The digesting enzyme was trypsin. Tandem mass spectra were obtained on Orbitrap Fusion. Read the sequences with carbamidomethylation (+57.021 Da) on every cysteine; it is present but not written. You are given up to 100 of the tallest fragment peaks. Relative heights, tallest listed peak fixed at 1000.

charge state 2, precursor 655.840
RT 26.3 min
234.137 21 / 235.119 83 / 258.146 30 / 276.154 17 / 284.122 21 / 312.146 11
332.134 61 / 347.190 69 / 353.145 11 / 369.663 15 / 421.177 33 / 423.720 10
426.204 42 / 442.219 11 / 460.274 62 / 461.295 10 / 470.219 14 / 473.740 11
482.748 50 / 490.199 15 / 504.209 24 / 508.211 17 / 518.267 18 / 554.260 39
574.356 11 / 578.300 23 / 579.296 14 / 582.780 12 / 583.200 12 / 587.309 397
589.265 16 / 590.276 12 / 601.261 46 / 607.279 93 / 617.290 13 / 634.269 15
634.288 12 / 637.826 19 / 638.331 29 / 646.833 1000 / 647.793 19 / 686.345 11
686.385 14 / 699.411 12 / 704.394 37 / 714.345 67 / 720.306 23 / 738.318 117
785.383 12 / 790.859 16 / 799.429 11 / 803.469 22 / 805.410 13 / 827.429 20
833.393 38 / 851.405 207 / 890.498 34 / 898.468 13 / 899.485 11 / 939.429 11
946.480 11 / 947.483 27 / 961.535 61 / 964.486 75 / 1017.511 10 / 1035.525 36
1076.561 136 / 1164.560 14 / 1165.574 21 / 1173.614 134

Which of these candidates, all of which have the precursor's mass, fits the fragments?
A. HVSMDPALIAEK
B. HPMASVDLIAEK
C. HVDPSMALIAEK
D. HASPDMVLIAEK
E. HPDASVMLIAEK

Final answer: E, HPDASVMLIAEK.

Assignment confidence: 99%
Annotated peaks:
276.154,y2
347.190,y3
460.274,y4
704.394,y6
803.469,y7
890.498,y8
961.535,y9
1076.561,y10
1173.614,y11
587.309,y11^2
235.119,b2
421.177,b4
508.211,b5
607.279,b6
738.318,b7
369.663,b7^2
851.405,b8
426.204,b8^2
964.486,b9
482.748,b9^2
1035.525,b10
518.267,b10^2
1164.560,b11
582.780,b11^2
258.146,y2-H2O
686.385,y6-H2O
578.300,y11-H2O^2
332.134,b3-H2O
490.199,b5-H2O
589.265,b6-H2O
720.306,b7-H2O
833.393,b8-H2O
946.480,b9-H2O
473.740,b9-H2O^2
1017.511,b10-H2O
646.833,parent-H2O^2
284.122,internal PDA
470.219,internal PDASV
601.261,internal PDASVM